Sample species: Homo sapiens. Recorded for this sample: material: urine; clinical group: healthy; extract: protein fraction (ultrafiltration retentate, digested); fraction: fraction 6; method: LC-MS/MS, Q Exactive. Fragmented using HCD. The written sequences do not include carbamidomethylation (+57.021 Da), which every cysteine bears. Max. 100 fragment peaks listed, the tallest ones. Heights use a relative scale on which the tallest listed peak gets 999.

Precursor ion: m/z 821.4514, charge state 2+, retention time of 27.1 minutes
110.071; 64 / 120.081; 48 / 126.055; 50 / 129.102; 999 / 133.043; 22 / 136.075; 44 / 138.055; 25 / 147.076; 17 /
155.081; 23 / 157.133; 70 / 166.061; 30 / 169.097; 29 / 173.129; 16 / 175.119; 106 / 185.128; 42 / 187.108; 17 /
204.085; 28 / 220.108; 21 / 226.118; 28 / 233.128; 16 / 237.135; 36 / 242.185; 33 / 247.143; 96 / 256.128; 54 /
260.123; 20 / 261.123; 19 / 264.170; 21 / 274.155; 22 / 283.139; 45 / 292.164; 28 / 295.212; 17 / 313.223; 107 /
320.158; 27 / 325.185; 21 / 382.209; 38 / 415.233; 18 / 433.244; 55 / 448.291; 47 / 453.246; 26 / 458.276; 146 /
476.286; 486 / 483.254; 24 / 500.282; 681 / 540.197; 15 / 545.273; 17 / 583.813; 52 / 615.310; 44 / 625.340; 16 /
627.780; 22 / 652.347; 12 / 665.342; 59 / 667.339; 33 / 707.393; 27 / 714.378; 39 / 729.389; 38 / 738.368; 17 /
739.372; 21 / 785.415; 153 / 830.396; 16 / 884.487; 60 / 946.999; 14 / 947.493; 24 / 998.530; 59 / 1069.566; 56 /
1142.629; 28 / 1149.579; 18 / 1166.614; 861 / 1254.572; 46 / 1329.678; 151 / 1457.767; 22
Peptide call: ALKYPANVAVDPVER
Reliability: almost certain, 99%
Other candidates: none
Modified residues: none; Elemental formula: C74H120N20O22; Calculated mass: 1640.8886 Da; Error: -0.2 ppm; Explained intensity: 65%; Bond coverage: 11 of 14; Protein match: Pro-epidermal growth factor (EGF, P01133); Protein positions: 156-170; Observed mass: 1640.888 Da
Marked peaks:
- 175.119: y1
- 500.282: y4
- 615.310: y5
- 714.378: y6
- 785.415: y7
- 884.487: y8
- 998.530: y9
- 1069.566: y10
- 1166.614: y11
- 583.813: y11++
- 1329.678: y12
- 665.342: y12++
- 1457.767: y13
- 729.389: y13++
- 185.128: b2
- 313.223: b3
- 476.286: b4
- 1142.629: b11
- 483.254: y4-NH3
- 1149.579: y11-NH3
- 295.212: b3-H2O
- 458.276: b4-H2O
- 157.133: a2
- 448.291: a4
- 169.097: PA internal
- 233.128: YP-CO internal
- 242.185: LK internal
- 261.123: YP internal
- 264.170: KY-CO internal
- 283.139: PAN internal
- 292.164: KY internal
- 382.209: PANV internal
- 453.246: PANVA internal
- 136.075: Imm-Y